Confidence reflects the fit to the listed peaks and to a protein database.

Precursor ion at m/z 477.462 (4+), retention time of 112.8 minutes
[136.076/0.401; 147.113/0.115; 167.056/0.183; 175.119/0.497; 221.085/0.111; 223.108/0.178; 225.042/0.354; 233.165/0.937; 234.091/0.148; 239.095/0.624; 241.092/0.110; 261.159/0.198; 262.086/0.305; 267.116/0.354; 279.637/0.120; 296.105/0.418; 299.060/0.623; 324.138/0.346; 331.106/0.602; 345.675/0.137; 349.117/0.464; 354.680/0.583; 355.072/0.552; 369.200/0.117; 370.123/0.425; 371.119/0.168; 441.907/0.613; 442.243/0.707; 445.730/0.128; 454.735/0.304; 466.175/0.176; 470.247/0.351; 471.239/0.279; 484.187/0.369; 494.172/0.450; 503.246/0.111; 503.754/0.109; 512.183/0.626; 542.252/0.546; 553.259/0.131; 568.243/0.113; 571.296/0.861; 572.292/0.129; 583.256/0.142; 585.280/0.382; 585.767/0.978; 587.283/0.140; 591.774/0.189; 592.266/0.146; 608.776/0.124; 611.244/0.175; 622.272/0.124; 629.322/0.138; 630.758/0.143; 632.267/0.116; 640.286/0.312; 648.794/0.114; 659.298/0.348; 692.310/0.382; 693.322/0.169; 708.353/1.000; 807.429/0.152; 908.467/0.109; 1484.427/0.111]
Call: (carb)-MSSYVNC(cam)NTVHTTHGR
Est. probability: 85%
Other candidates: another sequence or form, 15%
Mods: carbamylation on the N-terminus and carbamidomethylation on C7
Molecular formula: C76H119N27O27S2
Explained intensity: 42%
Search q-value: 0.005
Neutral mass: 1905.819 Da
Assigned peaks:
136.076  immonium Y
175.119  y1+
234.091  a2+
262.086  b2+
331.106  b3-H2O+
345.675  y6-H2O++
349.117  b3+
354.680  y6++
369.200  y3+
445.730  y8-H2O++
454.735  y8++
470.247  y4+
484.187  a4+
494.172  b4-H2O+
503.246  y9-NH3++
512.183  b4+
571.296  y5+
583.256  y10-NH3++
591.774  y10++
611.244  b5+
640.286  y11-NH3++
648.794  y11++
708.353  y6+
807.429  y7+
908.467  y8+

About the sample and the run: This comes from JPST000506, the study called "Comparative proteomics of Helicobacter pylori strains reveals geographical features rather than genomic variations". Conditions of this sample: organism: Helicobacter pylori. The peptides result from digestion with trypsin.